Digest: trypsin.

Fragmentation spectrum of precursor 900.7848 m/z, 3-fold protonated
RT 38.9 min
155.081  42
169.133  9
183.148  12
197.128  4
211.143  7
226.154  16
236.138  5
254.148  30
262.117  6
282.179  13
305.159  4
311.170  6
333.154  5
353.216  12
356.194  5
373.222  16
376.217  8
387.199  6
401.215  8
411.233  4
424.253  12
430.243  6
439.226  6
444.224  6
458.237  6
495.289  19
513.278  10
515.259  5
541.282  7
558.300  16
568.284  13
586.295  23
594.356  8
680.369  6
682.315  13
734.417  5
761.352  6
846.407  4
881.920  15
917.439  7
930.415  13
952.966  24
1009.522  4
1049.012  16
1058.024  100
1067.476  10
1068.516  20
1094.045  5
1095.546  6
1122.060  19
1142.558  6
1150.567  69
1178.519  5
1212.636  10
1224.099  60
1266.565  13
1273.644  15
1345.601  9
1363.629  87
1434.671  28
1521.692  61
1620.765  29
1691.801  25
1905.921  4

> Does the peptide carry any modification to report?
No.

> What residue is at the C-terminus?
Residue: lysine (K).

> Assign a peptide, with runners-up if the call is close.
GPVFGGAPIAAAAVSAPAQHSNSEHTQK
Est. probability: 99%

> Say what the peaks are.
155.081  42 [b2]
169.133  9 [internal-PV-CO]
183.148  12 [internal-PI-CO]
197.128  4 [internal-PV]
211.143  7 [internal-PI]
226.154  16 [a3]
236.138  5 [b3-H2O]
254.148  30 [b3]
262.117  6 [internal-FGG]
282.179  13 [internal-API]
305.159  4 [unknown]
311.170  6 [unknown]
333.154  5 [internal-FGGA]
353.216  12 [internal-APIA]
356.194  5 [unknown]
373.222  16 [a4]
376.217  8 [y3]
387.199  6 [unknown]
401.215  8 [b4]
411.233  4 [unknown]
424.253  12 [internal-PIAAA]
430.243  6 [a5]
439.226  6 [unknown]
444.224  6 [unknown]
458.237  6 [b5]
495.289  19 [internal-PIAAAA]
513.278  10 [y4]
515.259  5 [b6]
541.282  7 [unknown]
558.300  16 [a7]
568.284  13 [b7-H2O]
586.295  23 [b7]
594.356  8 [unknown]
680.369  6 [unknown]
682.315  13 [y12^2]
734.417  5 [unknown]
761.352  6 [y14^2]
846.407  4 [y16^2]
881.920  15 [y17^2]
917.439  7 [y18^2]
930.415  13 [y8]
952.966  24 [y19^2]
1009.522  4 [unknown]
1049.012  16 [y21-H2O^2]
1058.024  100 [y21^2]
1067.476  10 [y9]
1068.516  20 [unknown]
1094.045  5 [unknown]
1095.546  6 [unknown]
1122.060  19 [y23^2]
1142.558  6 [unknown]
1150.567  69 [y24^2]
1178.519  5 [y10-NH3]
1212.636  10 [unknown]
1224.099  60 [y25^2]
1266.565  13 [y11]
1273.644  15 [y26^2]
1345.601  9 [y12-H2O]
1363.629  87 [y12]
1434.671  28 [y13]
1521.692  61 [y14]
1620.765  29 [y15]
1691.801  25 [y16]
1905.921  4 [unknown]

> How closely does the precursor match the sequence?
Error -3.3 ppm vs. calculated m/z 900.7878.

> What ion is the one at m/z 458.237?
The peak at m/z 458.237 comes from b5, that is, the first 5 residues (GPVFG), charge 1+.